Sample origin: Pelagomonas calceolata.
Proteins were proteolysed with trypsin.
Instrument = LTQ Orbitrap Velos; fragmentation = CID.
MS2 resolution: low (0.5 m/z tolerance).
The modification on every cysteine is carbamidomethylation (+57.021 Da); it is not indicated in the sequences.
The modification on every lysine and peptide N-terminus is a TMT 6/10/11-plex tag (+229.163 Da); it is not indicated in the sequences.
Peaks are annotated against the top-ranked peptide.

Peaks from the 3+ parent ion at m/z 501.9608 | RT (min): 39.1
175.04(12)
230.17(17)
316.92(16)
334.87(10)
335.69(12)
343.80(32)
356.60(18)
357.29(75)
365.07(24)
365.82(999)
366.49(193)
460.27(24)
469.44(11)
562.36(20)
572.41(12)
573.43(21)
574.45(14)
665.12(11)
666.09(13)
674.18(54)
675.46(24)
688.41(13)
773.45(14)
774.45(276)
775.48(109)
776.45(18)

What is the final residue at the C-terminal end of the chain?
Arginine [R].

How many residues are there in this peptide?
Its length is 9 residues.

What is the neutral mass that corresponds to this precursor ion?
Using (m/z − 1.00728) × 3, the mass is 1502.861 Da.

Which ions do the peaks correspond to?
- y4^2+, 365.82
- b3, 562.36
- b5, 774.45
- b5 M+1, 775.48

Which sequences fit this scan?
FANPDPTKR
How sure: 0.95
Not ruled out: nothing close

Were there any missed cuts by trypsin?
n = 1; after K8.